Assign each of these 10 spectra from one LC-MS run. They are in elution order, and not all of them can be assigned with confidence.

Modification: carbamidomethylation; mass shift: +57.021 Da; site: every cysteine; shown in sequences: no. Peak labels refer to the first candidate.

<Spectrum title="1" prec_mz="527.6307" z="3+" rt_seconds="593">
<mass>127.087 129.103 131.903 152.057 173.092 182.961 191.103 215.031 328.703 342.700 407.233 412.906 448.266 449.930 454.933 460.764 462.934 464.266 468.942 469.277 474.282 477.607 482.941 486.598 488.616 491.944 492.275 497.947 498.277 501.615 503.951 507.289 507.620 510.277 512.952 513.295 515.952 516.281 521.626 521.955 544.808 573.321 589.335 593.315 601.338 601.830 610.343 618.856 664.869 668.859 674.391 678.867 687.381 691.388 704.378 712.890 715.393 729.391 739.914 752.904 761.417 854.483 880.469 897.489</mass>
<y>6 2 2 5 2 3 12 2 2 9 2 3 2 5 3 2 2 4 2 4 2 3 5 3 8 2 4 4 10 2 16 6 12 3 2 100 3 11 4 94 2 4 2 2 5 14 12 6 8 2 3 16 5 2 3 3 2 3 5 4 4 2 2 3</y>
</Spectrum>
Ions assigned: 191.103 is y2+; 897.489 is y9+; 712.890 is y15++; 342.700 is b7++; 469.277 is b9++; 610.343 is b13++; 173.092 is y2-H2O+; 880.469 is y9-NH3+; 668.859 is y14-NH3++; 704.378 is y15-NH3++; 510.277 is b6-H2O+; 460.764 is b9-NH3++; 544.808 is b11-NH3++; 573.321 is b12-NH3++; 601.338 is b13-H2O++; 601.830 is b13-NH3++; 687.381 is b14-NH3++; 521.626 is precursor-H2O+++; 521.955 is precursor-NH3+++
Top candidate: RAGVGSRPRPAGGK(carb)TA (low)

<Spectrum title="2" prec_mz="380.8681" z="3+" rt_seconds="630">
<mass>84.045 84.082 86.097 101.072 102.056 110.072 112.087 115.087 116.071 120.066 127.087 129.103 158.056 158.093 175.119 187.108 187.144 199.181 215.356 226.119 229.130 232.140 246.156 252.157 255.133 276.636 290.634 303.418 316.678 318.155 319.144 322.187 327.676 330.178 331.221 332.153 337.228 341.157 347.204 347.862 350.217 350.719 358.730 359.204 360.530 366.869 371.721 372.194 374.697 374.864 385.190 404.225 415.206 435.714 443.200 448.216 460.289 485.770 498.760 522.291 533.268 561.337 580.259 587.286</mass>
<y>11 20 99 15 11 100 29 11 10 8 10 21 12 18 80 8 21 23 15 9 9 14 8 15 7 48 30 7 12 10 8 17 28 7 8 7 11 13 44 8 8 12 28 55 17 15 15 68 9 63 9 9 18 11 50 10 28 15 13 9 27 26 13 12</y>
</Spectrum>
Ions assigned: 175.119 is y1+; 246.156 is y2+; 347.204 is y3+; 460.289 is y4+; 561.337 is y5+; 443.200 is b4+; 580.259 is b5+; 290.634 is b5++; 341.157 is b6++; 158.093 is y1-NH3+; 229.130 is y2-NH3+; 330.178 is y3-NH3+; 332.153 is b6-H2O++; 415.206 is a4+; 374.864 is precursor-H2O+++; 86.097 is immonium L/I; 110.072 is immonium H; 112.087 is immonium R-NH3
Top candidate: (carb)-DRGAHTLTAR (low)

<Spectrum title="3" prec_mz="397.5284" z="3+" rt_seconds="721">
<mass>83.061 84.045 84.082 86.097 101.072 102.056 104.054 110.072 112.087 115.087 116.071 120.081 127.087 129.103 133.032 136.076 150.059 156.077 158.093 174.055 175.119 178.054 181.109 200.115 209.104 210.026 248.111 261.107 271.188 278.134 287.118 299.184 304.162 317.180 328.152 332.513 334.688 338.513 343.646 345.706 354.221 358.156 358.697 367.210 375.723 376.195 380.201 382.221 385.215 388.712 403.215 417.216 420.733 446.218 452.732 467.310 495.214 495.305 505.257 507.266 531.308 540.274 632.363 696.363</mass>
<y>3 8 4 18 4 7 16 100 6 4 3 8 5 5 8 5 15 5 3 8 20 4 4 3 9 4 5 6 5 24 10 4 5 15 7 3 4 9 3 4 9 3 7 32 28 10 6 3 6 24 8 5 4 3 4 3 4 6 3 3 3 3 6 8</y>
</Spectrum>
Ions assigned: 150.059 is y1+; 287.118 is y2+; 358.156 is y3+; 495.214 is y4+; 248.111 is y4++; 200.115 is b1+; 299.184 is b2+; 446.218 is b3+; 696.363 is b5+; 417.216 is b6++; 452.732 is b7++; 382.221 is b3-CH4SO+; 495.305 is b4-CH4SO+; 632.363 is b5-CH4SO+; 271.188 is a2+; 376.195 is precursor-CH4SO+++; 86.097 is immonium L/I; 104.054 is immonium M; 110.072 is immonium H; 112.087 is immonium R-NH3
Top candidate: (carb)-RVM(ox)LHHAHM (moderate)

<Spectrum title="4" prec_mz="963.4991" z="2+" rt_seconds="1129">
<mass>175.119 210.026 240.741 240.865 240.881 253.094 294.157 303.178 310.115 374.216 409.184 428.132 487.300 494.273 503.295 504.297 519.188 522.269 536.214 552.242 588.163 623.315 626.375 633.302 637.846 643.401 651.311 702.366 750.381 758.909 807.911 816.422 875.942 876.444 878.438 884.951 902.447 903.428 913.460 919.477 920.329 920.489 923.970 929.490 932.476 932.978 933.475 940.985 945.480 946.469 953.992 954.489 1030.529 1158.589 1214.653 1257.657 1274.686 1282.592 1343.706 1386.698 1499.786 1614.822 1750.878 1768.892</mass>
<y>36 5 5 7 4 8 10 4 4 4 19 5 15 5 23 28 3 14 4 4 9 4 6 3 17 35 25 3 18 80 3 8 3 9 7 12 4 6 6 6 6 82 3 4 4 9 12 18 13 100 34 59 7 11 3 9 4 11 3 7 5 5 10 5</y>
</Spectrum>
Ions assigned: 175.119 is y1+; 303.178 is y2+; 374.216 is y3+; 487.300 is y4+; 643.401 is y5+; 1274.686 is y11+; 637.846 is y11++; 702.366 is y12++; 758.909 is y13++; 816.422 is y14++; 1768.892 is y15+; 884.951 is y15++; 913.460 is y16++; 294.157 is b3+; 409.184 is b4+; 522.269 is b5+; 651.311 is b6+; 750.381 is b7+; 878.438 is b8+; 1282.592 is b12+; 1750.878 is b16+; 875.942 is b16++; 626.375 is y5-NH3+; 929.490 is y8-NH3+; 1030.529 is y9-NH3+; 1158.589 is y10-NH3+; 1257.657 is y11-NH3+; 1386.698 is y12-NH3+; 1499.786 is y13-NH3+; 1614.822 is y14-NH3+; 807.911 is y14-NH3++; 876.444 is y15-NH3++; 633.302 is b6-H2O+; 494.273 is a5+; 623.315 is a6+; 953.992 is precursor-H2O++; 954.489 is precursor-NH3++; 253.094 is internal HD; 310.115 is internal GHD
Top candidate: VGHDLEVQTTSDRLAQR selected as M+1 (very high)
Matched intensity: 59%
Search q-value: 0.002

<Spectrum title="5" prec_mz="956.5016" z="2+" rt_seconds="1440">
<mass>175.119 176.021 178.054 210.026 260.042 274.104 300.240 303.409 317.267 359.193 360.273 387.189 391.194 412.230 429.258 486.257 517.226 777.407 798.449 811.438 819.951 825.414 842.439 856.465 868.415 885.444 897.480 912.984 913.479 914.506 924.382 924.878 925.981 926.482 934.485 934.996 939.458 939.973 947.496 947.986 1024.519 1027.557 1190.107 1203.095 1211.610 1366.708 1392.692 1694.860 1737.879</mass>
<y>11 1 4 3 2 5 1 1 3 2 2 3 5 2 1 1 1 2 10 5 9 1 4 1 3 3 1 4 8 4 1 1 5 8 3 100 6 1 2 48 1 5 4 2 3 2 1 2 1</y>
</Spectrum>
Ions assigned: 175.119 is y1+; 391.194 is y3+; 885.444 is y7+; 819.951 is y14++; 274.104 is b3+; 387.189 is b4+; 486.257 is b5+; 1027.557 is b10+; 1737.879 is b16+; 868.415 is y7-NH3+; 1024.519 is y8-NH3+; 811.438 is y14-NH3++; 359.193 is a4+; 947.496 is precursor-H2O++; 947.986 is precursor-NH3++; 517.226 is internal K(carb)ESE
Top candidate: TGDIVSGQIRPPK(carb)ESER (very low)

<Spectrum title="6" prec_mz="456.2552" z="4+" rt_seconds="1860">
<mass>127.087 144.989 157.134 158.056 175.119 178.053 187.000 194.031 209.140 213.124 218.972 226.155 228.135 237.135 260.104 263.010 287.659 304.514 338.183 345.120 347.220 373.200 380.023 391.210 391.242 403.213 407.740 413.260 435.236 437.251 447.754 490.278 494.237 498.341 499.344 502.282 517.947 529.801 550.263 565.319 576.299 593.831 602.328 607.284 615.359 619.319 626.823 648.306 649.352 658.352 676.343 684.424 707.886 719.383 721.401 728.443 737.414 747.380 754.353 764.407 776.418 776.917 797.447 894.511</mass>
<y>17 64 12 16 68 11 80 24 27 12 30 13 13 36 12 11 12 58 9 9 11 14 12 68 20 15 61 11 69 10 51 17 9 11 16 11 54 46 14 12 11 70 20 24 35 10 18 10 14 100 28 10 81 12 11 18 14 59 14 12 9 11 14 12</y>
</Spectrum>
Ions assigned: 175.119 is y1+; 403.213 is y3+; 502.282 is y4+; 407.740 is y7++; 304.514 is y8+++; 529.801 is y9++; 565.319 is y10++; 593.831 is y11++; 658.352 is y12++; 707.886 is y13++; 776.418 is y14++; 517.947 is y14+++; 764.407 is b7+; 797.447 is y7-NH3+; 447.754 is y8-NH3++; 649.352 is y12-H2O++; 127.087 is b2-H2O++; 391.210 is b3-NH3+; 490.278 is b4-NH3+; 619.319 is b5-NH3+; 676.343 is b6-NH3+; 338.183 is b6-H2O++; 747.380 is b7-NH3+; 209.140 is internal VH-CO; 237.135 is internal VH; 776.917 is y14++ isotope
Top candidate: K(carb)VHVEGAFPGVRVPMR (low) / (carb)-KVHVEGAFPGVRVPMR (low)
The peaks do not settle the modification site.

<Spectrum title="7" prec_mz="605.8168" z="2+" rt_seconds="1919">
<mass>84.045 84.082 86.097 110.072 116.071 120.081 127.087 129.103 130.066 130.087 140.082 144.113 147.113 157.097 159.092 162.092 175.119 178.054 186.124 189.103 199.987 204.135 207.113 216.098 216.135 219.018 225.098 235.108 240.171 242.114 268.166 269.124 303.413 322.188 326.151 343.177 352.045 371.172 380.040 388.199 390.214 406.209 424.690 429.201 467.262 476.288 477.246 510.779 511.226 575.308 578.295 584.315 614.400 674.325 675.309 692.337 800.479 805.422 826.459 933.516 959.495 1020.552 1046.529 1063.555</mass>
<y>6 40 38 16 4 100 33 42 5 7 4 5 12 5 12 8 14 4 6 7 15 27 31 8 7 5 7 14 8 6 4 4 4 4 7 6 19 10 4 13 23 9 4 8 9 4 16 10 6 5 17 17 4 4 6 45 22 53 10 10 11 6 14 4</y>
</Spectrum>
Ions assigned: none
Top candidate: no reliable match

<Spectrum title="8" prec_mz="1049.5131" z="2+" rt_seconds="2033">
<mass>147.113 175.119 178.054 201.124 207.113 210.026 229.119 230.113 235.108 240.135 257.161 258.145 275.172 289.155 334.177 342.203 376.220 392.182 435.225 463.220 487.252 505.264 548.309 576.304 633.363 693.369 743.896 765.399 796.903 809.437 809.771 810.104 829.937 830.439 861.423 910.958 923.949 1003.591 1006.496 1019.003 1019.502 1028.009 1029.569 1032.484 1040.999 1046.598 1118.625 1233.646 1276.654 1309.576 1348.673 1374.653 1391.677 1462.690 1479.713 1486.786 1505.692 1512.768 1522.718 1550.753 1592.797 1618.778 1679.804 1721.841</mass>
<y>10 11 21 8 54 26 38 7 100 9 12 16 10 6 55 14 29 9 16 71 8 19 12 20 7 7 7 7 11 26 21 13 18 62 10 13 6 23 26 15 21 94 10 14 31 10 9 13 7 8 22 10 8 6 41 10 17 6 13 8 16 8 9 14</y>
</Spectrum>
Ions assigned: none
Top candidate: unassigned

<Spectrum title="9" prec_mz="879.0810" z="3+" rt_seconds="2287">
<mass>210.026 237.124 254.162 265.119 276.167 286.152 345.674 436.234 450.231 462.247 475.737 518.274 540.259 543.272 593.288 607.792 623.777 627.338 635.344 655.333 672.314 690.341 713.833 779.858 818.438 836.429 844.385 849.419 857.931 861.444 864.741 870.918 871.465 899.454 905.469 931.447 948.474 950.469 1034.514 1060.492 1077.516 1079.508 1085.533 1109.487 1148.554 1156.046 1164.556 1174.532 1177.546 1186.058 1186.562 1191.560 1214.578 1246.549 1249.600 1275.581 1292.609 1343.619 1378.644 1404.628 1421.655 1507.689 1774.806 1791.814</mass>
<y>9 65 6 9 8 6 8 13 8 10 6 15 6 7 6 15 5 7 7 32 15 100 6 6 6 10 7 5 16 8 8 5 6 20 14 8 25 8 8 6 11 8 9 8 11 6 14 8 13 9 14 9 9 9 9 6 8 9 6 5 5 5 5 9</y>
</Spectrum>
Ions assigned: 276.167 is y2+; 462.247 is y3+; 593.288 is y4+; 690.341 is y5+; 345.674 is y5++; 861.444 is y6+; 948.474 is y7+; 1077.516 is y8+; 1191.560 is y9+; 1292.609 is y10+; 1421.655 is y11+; 1186.058 is y18++; 265.119 is b2+; 518.274 is b4+; 655.333 is b5+; 899.454 is b7+; 450.231 is b7++; 1085.533 is b8+; 543.272 is b8++; 1214.578 is b9+; 607.792 is b9++; 1343.619 is b10+; 672.314 is b10++; 779.858 is b12++; 844.385 is b13++; 931.447 is y7-NH3+; 1060.492 is y8-NH3+; 1174.532 is y9-NH3+; 1275.581 is y10-NH3+; 1404.628 is y11-NH3+; 1177.546 is y18-NH3++; 713.833 is b11-H2O++; 237.124 is a2+; 627.338 is a5+; 871.465 is a7+; 254.162 is internal PR; 635.344 is internal PRHPF; 1186.562 is y18++ isotope
Top candidate: TYPRHPFWEETNESK(carb)PMWTR (high)
Matched intensity: 71%
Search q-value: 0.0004

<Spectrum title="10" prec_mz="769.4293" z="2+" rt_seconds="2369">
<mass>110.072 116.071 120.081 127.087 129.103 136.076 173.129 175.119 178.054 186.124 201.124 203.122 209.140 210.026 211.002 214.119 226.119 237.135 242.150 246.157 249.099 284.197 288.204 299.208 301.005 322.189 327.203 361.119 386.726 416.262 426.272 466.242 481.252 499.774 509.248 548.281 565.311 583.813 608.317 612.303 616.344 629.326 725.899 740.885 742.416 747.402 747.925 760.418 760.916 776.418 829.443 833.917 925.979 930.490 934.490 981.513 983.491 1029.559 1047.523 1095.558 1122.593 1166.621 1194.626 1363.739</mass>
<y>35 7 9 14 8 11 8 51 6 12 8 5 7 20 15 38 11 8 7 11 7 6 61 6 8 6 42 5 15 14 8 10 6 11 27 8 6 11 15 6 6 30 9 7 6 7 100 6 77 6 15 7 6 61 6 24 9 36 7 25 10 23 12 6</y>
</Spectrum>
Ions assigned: 175.119 is y1+; 416.262 is y3+; 616.344 is y5+; 386.726 is y6++; 499.774 is y8++; 214.119 is b2+; 327.203 is b3+; 426.272 is b4+; 1122.593 is b10+; 1363.739 is b12+; 981.513 is y8-NH3+; 1095.558 is y9-NH3+; 548.281 is y9-NH3++; 1194.626 is y10-NH3+; 186.124 is a2+; 299.208 is a3+; 760.418 is precursor-H2O++; 760.916 is precursor-NH3++
Top candidate: (carb)-GLLVNPERAELQR (high)
Matched intensity: 35%
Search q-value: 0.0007

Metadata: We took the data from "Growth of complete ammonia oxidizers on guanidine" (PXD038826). In terms of species, the sample is from Candidatus Nitrospira inopinata. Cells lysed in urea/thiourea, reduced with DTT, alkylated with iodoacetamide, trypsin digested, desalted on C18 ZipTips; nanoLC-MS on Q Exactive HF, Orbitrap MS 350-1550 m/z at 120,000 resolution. The proteins had been digested by trypsin. Run on Q Exactive HF, fragmented with HCD.